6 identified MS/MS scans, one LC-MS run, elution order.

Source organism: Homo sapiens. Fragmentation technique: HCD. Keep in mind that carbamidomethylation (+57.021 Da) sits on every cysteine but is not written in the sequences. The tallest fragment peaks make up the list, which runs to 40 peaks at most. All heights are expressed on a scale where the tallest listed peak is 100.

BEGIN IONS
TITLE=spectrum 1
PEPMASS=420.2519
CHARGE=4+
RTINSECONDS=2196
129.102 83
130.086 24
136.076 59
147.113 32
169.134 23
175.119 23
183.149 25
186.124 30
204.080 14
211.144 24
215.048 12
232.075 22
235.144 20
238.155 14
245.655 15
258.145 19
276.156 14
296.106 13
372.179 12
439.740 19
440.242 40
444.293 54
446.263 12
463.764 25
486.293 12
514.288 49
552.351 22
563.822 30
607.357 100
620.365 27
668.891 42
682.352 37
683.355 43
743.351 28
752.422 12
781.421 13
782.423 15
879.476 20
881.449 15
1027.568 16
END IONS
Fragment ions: y1 +K 147.113 | y2 +E 276.156 | y4 +PL 486.293 | y7 2+ +HRF 463.764 | y8 +T 1027.568 | y8 2+ 514.288 | y9 2+ +V 563.822 | y10 2+ +L 620.365 | y11 2+ +P 668.891 | y11 3+ 446.263 | b5 552.351 | y1-H2O 129.102 | y1-NH3 130.086 | y2-H2O 258.145 | a2 186.124
Candidate: NVKPLVTHRFPLEK
Match confidence: 99%
Precursor mass error: +3.5 ppm

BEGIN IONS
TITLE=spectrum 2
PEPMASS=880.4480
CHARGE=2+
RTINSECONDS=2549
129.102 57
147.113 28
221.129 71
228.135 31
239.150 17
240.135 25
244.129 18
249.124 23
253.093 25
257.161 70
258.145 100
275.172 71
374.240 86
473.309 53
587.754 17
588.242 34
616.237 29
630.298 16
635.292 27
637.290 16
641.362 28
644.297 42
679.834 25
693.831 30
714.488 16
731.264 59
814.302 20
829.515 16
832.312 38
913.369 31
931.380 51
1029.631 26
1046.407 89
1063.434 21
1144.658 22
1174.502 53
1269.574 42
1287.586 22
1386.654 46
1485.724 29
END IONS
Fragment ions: y1 +K 147.113 | y2 +Q 275.172 | y3 +V 374.240 | y4 +V 473.309 | y6 +KI 714.488 | y7 +D 829.515 | y9 +TV 1029.631 | y10 +D 1144.658 | y11 2+ +H 641.362 | b2 +TF 249.124 | b5 +DDH 616.237 | b6 +D 731.264 | b7 +T 832.312 | b8 +V 931.380 | b9 +D 1046.407 | b10 +K 1174.502 | b10 2+ 587.754 | b11 +I 1287.586 | b11 2+ 644.297 | b12 +V 1386.654 | b12 2+ 693.831 | b13 +V 1485.724 | y1-H2O 129.102 | y2-H2O 257.161 | y2-NH3 258.145 | b7-H2O 814.302 | b8-H2O 913.369 | b11-H2O 1269.574 | b11-H2O 2+ 635.292 | a2 221.129 | a5 588.242 | internal VQ 228.135 | internal DK 244.129 | internal DH 253.093
Candidate: TFDDHDTVDKIVVQK
Match confidence: 99%
Precursor mass error: +1.5 ppm

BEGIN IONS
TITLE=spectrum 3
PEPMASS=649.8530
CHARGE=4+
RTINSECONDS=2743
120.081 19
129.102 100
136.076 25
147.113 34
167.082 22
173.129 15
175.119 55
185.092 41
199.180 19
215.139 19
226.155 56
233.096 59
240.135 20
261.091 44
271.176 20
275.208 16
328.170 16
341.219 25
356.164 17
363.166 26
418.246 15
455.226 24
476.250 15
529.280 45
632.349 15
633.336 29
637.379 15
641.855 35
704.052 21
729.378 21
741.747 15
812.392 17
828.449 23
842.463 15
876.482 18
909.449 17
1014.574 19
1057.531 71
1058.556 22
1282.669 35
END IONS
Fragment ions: y1 +K 147.113 | y2 +K 275.208 | y9 2+ 529.280 | y11 2+ +PK 641.855 | y15 2+ 876.482 | y18 3+ +TEK 704.052 | y19 3+ +L 741.747 | b2 +EM 261.091 | y1-H2O 129.102 | y11-NH3 2+ 633.336 | b3-H2O 356.164 | a2 233.096 | internal QIV 341.219
Candidate: EMILTEKEQIVPKPEEEVAQKK
Match confidence: 90%
Precursor mass error: -0.0 ppm

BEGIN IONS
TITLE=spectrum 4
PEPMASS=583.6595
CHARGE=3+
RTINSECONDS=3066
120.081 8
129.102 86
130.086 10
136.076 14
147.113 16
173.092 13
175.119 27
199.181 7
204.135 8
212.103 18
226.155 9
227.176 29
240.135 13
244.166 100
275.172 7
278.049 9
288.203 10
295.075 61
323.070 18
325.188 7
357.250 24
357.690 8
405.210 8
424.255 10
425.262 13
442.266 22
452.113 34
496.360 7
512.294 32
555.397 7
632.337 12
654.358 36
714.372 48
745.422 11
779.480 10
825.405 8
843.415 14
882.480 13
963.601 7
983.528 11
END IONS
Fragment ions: y1 +K 147.113 | y4 +SGN 405.210 | y6 +NL 632.337 | y7 +L 745.422 | y8 +H 882.480 | y9 +T 983.528 | y12 2+ +PNL 654.358 | b4 442.266 | y1-H2O 129.102 | y1-NH3 130.086 | b4-H2O 424.255 | a2 173.092 | internal LPN 325.188
Candidate: AEKLPNLTHLNLSGNK
Match confidence: 90%
Precursor mass error: -0.8 ppm

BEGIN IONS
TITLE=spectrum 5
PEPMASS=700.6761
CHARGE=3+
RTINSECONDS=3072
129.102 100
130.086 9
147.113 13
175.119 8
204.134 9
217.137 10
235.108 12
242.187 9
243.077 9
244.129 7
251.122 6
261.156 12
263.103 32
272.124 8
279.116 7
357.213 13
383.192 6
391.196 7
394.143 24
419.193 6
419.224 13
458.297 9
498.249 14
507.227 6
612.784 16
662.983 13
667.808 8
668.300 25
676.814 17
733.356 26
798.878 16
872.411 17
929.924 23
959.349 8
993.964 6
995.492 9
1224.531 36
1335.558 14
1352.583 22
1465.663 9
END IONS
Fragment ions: y1 +K 147.113 | y2 +G 204.134 | y3 +G 261.156 | y5 +GT 419.224 | y10 995.492 | y10 2+ 498.249 | y13 2+ +GGD 612.784 | y14 2+ +Q 676.814 | y15 2+ +I 733.356 | y16 2+ +M 798.878 | y17 2+ +F 872.411 | y18 2+ +D 929.924 | y19 2+ +K 993.964 | y19 3+ 662.983 | b2 +IK 242.187 | b3 +D 357.213 | y1-H2O 129.102 | y1-NH3 130.086 | y3-NH3 244.129 | y14-H2O 2+ 667.808 | y14-NH3 2+ 668.300 | internal DF-CO 235.108 | internal FM-CO 251.122 | internal DF 263.103 | internal FM 279.116 | internal KDF 391.196 | internal DFM 394.143 | internal DFMI 507.227
Candidate: IKDFMIQGGDFTRGDGTGGK
Match confidence: 99%
Precursor mass error: -2.0 ppm

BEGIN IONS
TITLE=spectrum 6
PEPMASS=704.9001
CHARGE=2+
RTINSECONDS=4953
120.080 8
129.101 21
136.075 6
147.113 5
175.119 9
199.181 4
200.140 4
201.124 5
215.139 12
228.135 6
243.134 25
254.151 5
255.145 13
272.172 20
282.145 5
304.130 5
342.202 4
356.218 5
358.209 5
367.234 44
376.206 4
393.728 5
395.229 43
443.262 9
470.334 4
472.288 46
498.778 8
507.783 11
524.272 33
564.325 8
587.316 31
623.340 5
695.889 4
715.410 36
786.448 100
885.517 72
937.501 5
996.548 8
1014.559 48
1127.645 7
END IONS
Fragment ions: y1 +R 175.119 | y2 +P 272.172 | y4 +SI 472.288 | y5 +D 587.316 | y6 +K 715.410 | y6 2+ 358.209 | y7 +A 786.448 | y7 2+ 393.728 | y8 +V 885.517 | y8 2+ 443.262 | y9 +E 1014.559 | y9 2+ 507.783 | y10 +L 1127.645 | y10 2+ 564.325 | b3 +[Gln->pyro-Glu]-QGL 282.145 | b4 +L 395.229 | b5 +E 524.272 | b6 +V 623.340 | b9 +AKD 937.501 | y2-NH3 255.145 | y9-H2O 996.548 | y9-H2O 2+ 498.778 | a3 254.151 | a4 367.234 | precursor-H2O 2+ 695.889 | internal AK 200.140 | internal SI 201.124 | internal LE-CO 215.139 | internal LE 243.134 | internal LEV 342.202 | internal LLE 356.218
Candidate: [Gln->pyro-Glu]-QGLLEVAKDSIPR
Match confidence: 90%
Precursor mass error: +9.6 ppm